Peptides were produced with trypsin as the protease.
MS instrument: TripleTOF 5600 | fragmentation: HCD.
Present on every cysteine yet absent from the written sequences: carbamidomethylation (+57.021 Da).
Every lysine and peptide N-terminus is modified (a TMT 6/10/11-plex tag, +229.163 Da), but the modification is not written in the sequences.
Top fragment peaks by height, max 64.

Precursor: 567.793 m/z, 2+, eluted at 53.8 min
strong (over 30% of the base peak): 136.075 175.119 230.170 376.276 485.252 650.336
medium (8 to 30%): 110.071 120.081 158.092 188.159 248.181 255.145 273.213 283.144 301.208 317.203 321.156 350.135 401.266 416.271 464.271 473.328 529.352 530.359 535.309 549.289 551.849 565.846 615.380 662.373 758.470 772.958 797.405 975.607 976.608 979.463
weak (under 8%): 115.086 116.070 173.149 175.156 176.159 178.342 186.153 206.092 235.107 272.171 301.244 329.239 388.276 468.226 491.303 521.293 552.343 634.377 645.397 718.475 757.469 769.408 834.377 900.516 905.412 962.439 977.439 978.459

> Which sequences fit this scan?
- AYADFYR (prob. 99%)

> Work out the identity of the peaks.
120.081 is imm. F | 136.075 is imm. Y | 158.092 is y1-NH3 | 175.119 is y1 | 230.170 is intact tag | 273.213 is a1 | 301.208 is b1 | 321.156 is y2-NH3 | 350.135 is int. YAD | 464.271 is b2 | 468.226 is y3-NH3 | 485.252 is y3 | 535.309 is b3 | 650.336 is b4 | 769.408 is a5 | 797.405 is b5 | 834.377 is y6

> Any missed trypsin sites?
No missed cleavages.

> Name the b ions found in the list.
b1, b2, b3, b4 and b5.

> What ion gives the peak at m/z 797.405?
m/z 797.405 is labelled b5, which refers to the first 5 residues (AYADF), charge 1+.

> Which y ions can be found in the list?
y1, y3 and y6.